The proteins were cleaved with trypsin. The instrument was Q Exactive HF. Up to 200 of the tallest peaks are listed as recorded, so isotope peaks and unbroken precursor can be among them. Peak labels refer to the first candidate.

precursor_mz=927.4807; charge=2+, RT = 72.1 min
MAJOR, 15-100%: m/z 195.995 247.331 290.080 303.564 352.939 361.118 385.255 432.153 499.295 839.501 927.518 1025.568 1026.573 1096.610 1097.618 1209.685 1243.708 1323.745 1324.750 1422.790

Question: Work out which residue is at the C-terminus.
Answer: R (arginine).

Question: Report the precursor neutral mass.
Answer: 1852.947 Da = 2 × (m/z − 1.00728).

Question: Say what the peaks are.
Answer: 385.255 (y3 +PLR); 499.295 (y4 +N); 839.501 (y7 +NIL); 1025.568 (y9 +GE); 1096.610 (y10 +A); 1209.685 (y11 +L); 1323.745 (y12 +N); 1422.790 (y13 +V); 290.080 (b2 +C(pam)D); 361.118 (b3 +A); 432.153 (b4 +A); 1026.573 (y9 M+1); 1097.618 (y10 M+1); 1324.750 (y12 M+1)

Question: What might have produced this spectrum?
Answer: C(pam)DAAVNLAGENILNPLR
Est. probability: 99%
Next best: n/a